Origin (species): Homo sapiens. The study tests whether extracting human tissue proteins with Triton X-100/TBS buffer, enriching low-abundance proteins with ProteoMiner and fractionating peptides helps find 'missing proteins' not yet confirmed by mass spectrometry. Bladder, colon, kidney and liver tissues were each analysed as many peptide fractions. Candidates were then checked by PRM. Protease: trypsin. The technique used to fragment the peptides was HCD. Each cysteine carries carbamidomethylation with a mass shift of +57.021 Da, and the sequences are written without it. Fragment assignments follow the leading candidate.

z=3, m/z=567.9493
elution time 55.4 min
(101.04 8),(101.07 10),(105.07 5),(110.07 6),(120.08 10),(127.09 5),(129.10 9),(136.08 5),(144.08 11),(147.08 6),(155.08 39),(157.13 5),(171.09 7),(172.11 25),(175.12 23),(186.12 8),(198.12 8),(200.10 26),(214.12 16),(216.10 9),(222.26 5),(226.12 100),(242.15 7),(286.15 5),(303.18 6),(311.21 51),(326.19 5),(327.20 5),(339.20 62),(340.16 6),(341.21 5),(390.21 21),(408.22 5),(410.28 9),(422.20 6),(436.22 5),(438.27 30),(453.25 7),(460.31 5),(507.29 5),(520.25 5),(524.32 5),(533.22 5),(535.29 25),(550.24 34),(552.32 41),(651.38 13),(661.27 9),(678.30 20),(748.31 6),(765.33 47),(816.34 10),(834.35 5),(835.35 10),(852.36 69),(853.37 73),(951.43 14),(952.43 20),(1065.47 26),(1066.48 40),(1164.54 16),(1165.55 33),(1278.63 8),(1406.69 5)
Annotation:
m/z 175.12: y1
m/z 303.18: y2
m/z 390.21: y3
m/z 550.24: y4
m/z 678.30: y5
m/z 765.33: y6
m/z 852.36: y7
m/z 951.43: y8
m/z 1065.47: y9
m/z 1164.54: y10
m/z 101.04: b1
m/z 200.10: b2
m/z 286.15: y2-NH3
m/z 533.22: y4-NH3
m/z 661.27: y5-NH3
m/z 748.31: y6-NH3
m/z 834.35: y7-H2O
m/z 172.11: a2
m/z 226.12: int PGA
m/z 242.15: int GAI
m/z 327.20: int IVN
m/z 339.20: int PGAI
m/z 438.27: int PGAIV
m/z 552.32: int PGAIVN
m/z 101.07: imm. Q
m/z 853.37: y7 isotope
Candidate: (carb)-GVPGAIVNVSSQCSQR - 0.99
Molecular formula: C68H116N24O25S
Error: -0.2 ppm
From protein: L-xylulose reductase (DCXR, Q7Z4W1)
Location: 126-141
Taxon: Homo sapiens
Precursor neutral mass: 1700.826 Da
Order not shown by the fragments: P3-I6